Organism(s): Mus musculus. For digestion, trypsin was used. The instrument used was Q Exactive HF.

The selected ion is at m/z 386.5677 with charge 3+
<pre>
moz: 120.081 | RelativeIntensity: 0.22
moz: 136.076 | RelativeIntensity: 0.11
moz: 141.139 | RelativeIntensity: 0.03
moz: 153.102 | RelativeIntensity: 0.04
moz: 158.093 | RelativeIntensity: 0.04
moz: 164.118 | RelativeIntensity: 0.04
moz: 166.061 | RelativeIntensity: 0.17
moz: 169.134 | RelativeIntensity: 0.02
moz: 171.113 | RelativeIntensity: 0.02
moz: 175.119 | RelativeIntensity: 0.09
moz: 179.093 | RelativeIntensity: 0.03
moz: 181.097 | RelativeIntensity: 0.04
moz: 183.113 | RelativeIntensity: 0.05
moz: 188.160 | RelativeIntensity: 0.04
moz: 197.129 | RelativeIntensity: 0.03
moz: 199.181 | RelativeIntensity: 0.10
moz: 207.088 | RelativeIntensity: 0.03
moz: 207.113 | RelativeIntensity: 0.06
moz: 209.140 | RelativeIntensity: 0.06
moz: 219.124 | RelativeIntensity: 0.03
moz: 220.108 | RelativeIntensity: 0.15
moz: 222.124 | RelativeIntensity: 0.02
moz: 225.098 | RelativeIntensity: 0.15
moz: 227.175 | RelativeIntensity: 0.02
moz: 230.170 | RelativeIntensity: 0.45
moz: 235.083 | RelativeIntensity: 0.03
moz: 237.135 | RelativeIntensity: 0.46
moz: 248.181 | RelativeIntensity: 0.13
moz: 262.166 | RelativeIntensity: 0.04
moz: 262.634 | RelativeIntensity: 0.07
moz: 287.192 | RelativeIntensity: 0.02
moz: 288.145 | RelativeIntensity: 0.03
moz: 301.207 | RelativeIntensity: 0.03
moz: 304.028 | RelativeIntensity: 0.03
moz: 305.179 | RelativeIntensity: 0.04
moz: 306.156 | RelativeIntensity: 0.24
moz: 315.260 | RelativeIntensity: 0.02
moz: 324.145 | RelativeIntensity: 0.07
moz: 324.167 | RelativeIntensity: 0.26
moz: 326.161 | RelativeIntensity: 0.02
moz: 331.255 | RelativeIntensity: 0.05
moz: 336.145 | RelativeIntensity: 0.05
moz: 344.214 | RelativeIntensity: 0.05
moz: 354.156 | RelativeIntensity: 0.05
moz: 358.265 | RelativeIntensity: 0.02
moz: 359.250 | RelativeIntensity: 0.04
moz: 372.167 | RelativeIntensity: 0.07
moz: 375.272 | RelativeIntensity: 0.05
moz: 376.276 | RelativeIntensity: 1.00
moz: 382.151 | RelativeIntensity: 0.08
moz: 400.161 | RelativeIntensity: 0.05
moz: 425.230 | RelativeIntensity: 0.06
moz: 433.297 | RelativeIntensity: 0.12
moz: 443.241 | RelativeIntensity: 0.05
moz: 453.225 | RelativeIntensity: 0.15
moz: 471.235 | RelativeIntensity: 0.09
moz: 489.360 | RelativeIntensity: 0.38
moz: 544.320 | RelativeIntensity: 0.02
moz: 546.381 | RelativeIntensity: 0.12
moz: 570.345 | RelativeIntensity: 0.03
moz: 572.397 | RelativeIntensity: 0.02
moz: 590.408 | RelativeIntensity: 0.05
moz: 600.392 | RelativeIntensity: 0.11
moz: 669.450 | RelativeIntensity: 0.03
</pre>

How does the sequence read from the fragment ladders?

With a charge of 3+, the precursor at m/z 386.5677 amounts to 1156.681 Da as a neutral molecule.

The y series is read from the C-terminus and starts from water plus a proton (19.018):
y1 376.276: +357.258 = K(+229.16)
y2 489.360: +113.084 = L/I
y3 590.408: +101.048 = T
Step from the last y ion to MH+: 567.28 = a stretch that the mass alone does not identify

b-ion series, N-terminus onward, starting at 1.007 (a proton):
b2 237.135: +236.128 = a gap, perhaps H + V
b3 324.167: +87.032 = S
b4 471.235: +147.068 = F

From b 471.235, y 590.408 and the neutral mass: 97.05 = P

Combined: <gap 236.128>SFPTLK[+229.1629]. These steps give only the mass of each gap. I and L are not distinguished.

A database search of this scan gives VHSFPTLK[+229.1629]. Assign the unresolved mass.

VH accounts for the 236.128 gap (calc. 236.127).
Peptide mass: 1156.681 Da (calculated).

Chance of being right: 0.99
Peak assignments: 376.276 y1 | 489.360 y2 | 590.408 y3 | 237.135 b2 | 324.167 b3 | 471.235 b4 | 358.265 y1-H2O | 359.250 y1-NH3 | 572.397 y3-H2O | 287.192 y3-NH3^2 | 669.450 y4-H2O | 219.124 b2-H2O | 306.156 b3-H2O | 453.225 b4-H2O | 209.140 a2 | 443.241 a4 | 207.088 internal HS-H2O | 225.098 internal HS | 354.156 internal HSF-H2O | 372.167 internal HSF | 120.081 immonium F | 230.170 intact tag